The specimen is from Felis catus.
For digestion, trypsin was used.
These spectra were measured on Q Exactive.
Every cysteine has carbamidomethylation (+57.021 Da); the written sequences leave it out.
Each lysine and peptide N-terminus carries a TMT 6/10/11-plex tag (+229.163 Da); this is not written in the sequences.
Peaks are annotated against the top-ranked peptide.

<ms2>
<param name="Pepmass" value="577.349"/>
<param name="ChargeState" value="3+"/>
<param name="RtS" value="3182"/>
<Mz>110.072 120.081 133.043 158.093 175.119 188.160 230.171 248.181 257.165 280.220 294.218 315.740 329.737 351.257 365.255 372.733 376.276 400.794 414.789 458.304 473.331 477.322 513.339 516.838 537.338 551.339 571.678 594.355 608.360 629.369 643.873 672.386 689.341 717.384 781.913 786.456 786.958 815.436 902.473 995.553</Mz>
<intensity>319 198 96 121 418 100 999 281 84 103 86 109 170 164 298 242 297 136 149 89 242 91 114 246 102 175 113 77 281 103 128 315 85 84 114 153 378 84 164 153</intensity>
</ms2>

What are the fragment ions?
tag ion = 230.17, y1 = 175.12, b10++ = 672.39, b3++ = 365.26, b8++ = 608.36, b7++ = 551.34, b2++ = 329.74, y9 = 902.47, b4++ = 414.79, b9++ = 643.87, y1-NH3 = 158.09, p-NH3+++ = 571.68, y6 = 629.37, b5++ = 458.30, b1++ = 294.22, y2-NH3 = 257.17, y8 = 815.44

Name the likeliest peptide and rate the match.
{"KAAVSGENAGLVR": 0.99}

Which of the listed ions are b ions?
b1, b2, b3, b4, b5, b7, b8, b9 and b10.

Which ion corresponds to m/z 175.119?
m/z 175.119 is y1: the last residue (R), charge 1+.